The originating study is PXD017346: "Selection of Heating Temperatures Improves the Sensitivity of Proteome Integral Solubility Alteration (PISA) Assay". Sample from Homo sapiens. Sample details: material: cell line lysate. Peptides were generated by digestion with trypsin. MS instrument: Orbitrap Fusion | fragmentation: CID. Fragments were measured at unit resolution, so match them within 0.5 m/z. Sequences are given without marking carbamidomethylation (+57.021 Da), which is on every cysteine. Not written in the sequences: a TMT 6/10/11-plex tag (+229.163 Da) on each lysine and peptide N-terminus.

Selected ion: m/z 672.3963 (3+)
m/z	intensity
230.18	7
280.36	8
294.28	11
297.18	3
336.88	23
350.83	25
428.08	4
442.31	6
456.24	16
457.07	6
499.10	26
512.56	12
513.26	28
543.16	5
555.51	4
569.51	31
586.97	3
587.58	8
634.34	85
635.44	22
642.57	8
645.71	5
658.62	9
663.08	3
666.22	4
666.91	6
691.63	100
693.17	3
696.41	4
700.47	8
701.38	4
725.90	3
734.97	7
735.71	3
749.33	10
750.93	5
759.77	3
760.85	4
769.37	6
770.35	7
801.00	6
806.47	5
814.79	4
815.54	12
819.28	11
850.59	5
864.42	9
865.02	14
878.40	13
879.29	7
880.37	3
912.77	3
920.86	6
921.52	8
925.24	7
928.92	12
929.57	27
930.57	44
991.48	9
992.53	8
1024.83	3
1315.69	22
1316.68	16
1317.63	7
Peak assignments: 294.28 b1++ | 350.83 b2++ | 456.24 b5++ | 513.26 b6++ | 569.51 b7++ | 634.34 y5 | 635.44 y5 iso1 | 658.62 y12++ | 691.63 b9++ | 700.47 b2 | 701.38 b2 iso1 | 725.90 b10-H2O++ | 734.97 b10++ | 749.33 y6 | 864.42 b12++ | 878.40 y7 | 879.29 y7 iso1 | 991.48 y8 | 1024.83 b6 | 1315.69 y12 | 1316.68 y12 iso1
Putative peptide: KIPGGIIEDSCVLR
Confidence in the match: secure
Modifications: only the fixed ones
Elemental formula: C83[13C]8H157N21[15N]2O25S
Calculated mass: 2014.1651 Da
Explained intensity: 55%
From protein: T-complex protein 1 subunit gamma (CCT3, P49368)
Protein's organism: Homo sapiens
Residues whose order the peaks leave open: P3-G5, C11-V12, L13-R14